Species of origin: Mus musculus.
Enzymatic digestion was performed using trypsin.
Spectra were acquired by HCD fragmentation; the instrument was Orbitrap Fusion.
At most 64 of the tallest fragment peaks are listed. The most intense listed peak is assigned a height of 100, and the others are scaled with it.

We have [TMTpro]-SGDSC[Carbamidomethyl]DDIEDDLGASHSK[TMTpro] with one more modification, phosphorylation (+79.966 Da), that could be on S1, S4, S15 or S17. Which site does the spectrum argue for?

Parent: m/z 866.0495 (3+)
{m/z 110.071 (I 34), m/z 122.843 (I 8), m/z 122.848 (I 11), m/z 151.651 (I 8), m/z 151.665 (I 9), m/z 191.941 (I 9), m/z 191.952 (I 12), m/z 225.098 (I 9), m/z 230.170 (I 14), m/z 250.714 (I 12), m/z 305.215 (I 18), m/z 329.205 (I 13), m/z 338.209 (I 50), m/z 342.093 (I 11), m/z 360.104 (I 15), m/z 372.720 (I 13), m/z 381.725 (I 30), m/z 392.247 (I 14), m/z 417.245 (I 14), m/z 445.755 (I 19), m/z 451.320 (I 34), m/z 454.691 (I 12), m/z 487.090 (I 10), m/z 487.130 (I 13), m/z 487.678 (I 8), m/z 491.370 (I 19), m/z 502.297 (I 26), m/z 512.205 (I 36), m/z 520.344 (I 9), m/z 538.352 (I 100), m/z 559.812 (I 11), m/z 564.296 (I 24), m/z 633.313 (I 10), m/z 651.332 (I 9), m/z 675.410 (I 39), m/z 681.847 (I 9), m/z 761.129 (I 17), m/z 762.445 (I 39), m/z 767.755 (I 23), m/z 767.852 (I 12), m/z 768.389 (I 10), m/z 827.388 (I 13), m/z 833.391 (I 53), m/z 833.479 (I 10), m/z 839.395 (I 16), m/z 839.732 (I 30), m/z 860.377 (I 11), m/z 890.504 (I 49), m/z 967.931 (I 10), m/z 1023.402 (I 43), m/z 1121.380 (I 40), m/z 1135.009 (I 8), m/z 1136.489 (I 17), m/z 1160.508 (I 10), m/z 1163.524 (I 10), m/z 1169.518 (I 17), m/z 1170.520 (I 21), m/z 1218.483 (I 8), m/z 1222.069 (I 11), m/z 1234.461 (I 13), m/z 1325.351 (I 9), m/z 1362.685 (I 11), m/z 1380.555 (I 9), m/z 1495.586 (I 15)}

b1 at 392.247 and b3 at 564.296 can be explained by S4 but not by S1. Looking at y4 at 762.445, y6 at 890.504 and b7 at 1121.380, the match is with S4, not with S15. Placement on S4 fits y3²⁺ at 338.209, y2 at 538.352 and y6 at 890.504; placement on S17 does not. The residue carrying it is S4: [TMTpro]-SGDS[Phospho]C[Carbamidomethyl]DDIEDDLGASHSK[TMTpro].

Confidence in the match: high, 99%
Annotated peaks:
y1 +K[TMTpro] 451.320
y2 +S 538.352
y3 +H 675.410
y3²⁺ 338.209
y4 +S 762.445
y4²⁺ 381.725
y5 +A 833.479
y5²⁺ 417.245
y6 +G 890.504
y6²⁺ 445.755
y7²⁺ +L 502.297
y8²⁺ +D 559.812
y10 +ED 1362.685
y10²⁺ 681.847
b1 +[TMTpro]-S 392.247
b3 +GD 564.296
b7 1121.380
b8 +I 1234.461
y2-H2O 520.344
y3-H2O²⁺ 329.205
y4-H2O²⁺ 372.720
y15-H3PO4²⁺ 967.931
b4-H3PO4 633.313
b7-H3PO4 1023.402
b8-H3PO4 1136.489
b10-H3PO4 1380.555
b11-H3PO4 1495.586
p-H3PO4³⁺ 833.391
p-NH3³⁺ 860.377
internal SH 225.098
internal EDD-H2O 342.093
internal EDD 360.104
immonium H 110.071
whole tag 305.215